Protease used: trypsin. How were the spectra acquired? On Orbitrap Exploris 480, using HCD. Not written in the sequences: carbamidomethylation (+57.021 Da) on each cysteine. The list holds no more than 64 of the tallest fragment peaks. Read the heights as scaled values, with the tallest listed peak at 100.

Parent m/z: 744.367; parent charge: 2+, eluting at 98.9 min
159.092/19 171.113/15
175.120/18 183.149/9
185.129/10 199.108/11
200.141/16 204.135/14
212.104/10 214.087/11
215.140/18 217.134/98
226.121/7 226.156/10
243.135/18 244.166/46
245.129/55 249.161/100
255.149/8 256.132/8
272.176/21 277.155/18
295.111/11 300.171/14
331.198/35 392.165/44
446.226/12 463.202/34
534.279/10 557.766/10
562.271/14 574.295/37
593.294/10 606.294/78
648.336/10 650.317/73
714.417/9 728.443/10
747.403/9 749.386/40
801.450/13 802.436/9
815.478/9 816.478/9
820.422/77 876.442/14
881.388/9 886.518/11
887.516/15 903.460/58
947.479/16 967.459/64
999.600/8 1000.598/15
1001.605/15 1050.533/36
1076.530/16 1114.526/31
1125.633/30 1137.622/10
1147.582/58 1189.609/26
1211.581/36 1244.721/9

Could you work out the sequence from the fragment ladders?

Given a precursor m/z of 744.367 and a charge of 2+, the neutral mass equals 1486.719 Da.

y ions, from the C-terminus, starting at water plus a proton (19.018):
y2 244.166: +225.148 = maybe K + P; order not shown
y3 331.198: +87.032 = S
y4 446.226: +115.028 = D
y5 593.294: +147.068 = F
y6 650.317: +57.023 = G
y7 749.386: +99.069 = V
y8 820.422: +71.036 = A
y9 967.459: +147.037 = M(+15.99)
y10 1114.526: +147.067 = F
y11 1211.581: +97.055 = P
The last y ion falls 276.15 short of MH+, which corresponds to maybe L/I + Y; order not shown

The steps fix [276.15 Da]PFM[Oxidation]AVGFDS[225.148 Da], where a mass stands for residues that they leave open.

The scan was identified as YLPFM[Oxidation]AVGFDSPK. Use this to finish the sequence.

276.15 Da is YL, whose residues add up to 276.147.
225.148 Da is PK, whose residues add up to 225.148.
The peptide's calculated mass is 1486.717 Da.

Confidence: very strong, 99%
Ion assignments: 226.156 = y2-H2O; 244.166 = y2; 249.161 = a2; 277.155 = b2; 331.198 = y3; 392.165 = int(PFM[Oxidation]); 446.226 = y4; 463.202 = int(PFM[Oxidation]A); 557.766 = y10^2; 562.271 = int(PFM[Oxidation]AV); 574.295 = y11-CH4SO^2; 593.294 = y5; 606.294 = y11^2; 650.317 = y6; 749.386 = y7; 820.422 = y8; 903.460 = y9-CH4SO; 967.459 = y9; 1050.533 = y10-CH4SO; 1114.526 = y10; 1147.582 = y11-CH4SO; 1211.581 = y11
Probably mixed in: WLLEAEVSVSAER, 2+, precursor 744.89. Ions: 175.120 = y1; 300.171 = b2; 648.336 = y6; 747.403 = y7; 876.442 = y8; 947.479 = y9; 1076.530 = y10; 1189.609 = y11